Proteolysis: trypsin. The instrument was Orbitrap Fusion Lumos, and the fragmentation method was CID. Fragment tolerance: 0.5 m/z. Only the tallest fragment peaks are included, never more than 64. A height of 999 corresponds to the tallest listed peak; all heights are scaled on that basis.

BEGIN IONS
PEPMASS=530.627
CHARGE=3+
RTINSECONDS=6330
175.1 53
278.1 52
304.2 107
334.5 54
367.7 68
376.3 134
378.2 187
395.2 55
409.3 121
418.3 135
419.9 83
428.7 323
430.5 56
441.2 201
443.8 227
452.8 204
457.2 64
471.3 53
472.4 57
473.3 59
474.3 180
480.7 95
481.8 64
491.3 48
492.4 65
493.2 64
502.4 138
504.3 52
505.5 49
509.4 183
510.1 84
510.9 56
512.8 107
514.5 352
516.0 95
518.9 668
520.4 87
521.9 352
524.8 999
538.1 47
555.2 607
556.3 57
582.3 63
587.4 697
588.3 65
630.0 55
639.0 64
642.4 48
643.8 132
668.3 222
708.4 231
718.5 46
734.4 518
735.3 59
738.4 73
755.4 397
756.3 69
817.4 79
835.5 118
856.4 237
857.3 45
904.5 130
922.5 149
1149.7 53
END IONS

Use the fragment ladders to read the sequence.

The 3+ precursor at m/z 530.627 corresponds to a neutral mass of 1588.859 Da.

y-ion series, C-terminus onward, starting at 19.018 (water plus a proton):
y1 175.1: +156.1 = R
y2 304.2: +129.1 = E
y3 441.2: +137.0 = H
y4 555.2: +114.0 = N
y5 668.3: +113.1 = L/I
y6 755.4: +87.1 = S
y7 856.4: +101.0 = T
From the last y ion to the intact peptide (MH+): 733.5 = a gap that could be F + K(+229.16), or K(+229.16) + M(+15.99), after taking off the terminal +229.16

Beginning at a proton (1.007), read the b ions from the N-terminus:
b2 474.3: +473.3 = a gap that could be D + E, or F + P, or L/I + M, or M(+15.99) + P, after taking off the terminal +229.16
b3 587.4: +113.1 = L/I
b4 734.4: +147.0 = F
b5 835.5: +101.1 = T
b6 922.5: +87.0 = S
b8 1149.7: +227.2 = a gap that could be A + R, or L/I + N, or Q + V
Last b ion to whole peptide (MH+, less water): 422.2 = an unassigned stretch

Partial sequence: [gap 473.3]LFTSLNHER. Mass does not tell L from I, so L stands for either.

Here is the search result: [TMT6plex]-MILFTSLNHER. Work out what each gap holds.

473.3 = [TMT6plex]-MI (calculated 473.287)
Peptide mass: 1588.860 Da (calculated).

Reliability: secure
Annotation:
  175.1 y_1
  278.1 y_4²⁺
  304.2 y_2
  378.2 y_6²⁺
  409.3 b_5-H2O²⁺
  418.3 b_5²⁺
  419.9 y_7-H2O²⁺
  428.7 y_7²⁺
  441.2 y_3
  452.8 b_6-H2O²⁺
  474.3 b_2
  502.4 y_8²⁺
  509.4 b_7-H2O²⁺
  524.8 precursor-H2O³⁺
  555.2 y_4
  556.3 y_4 iso1
  587.4 b_3
  588.3 b_3 iso1
  643.8 b_9²⁺
  668.3 y_5
  708.4 b_10²⁺
  734.4 b_4
  735.3 b_4 iso1
  755.4 y_6
  756.3 y_6 iso1
  817.4 b_5-H2O
  835.5 b_5
  856.4 y_7
  857.3 y_7 iso1
  904.5 b_6-H2O
  922.5 b_6
  1149.7 b_8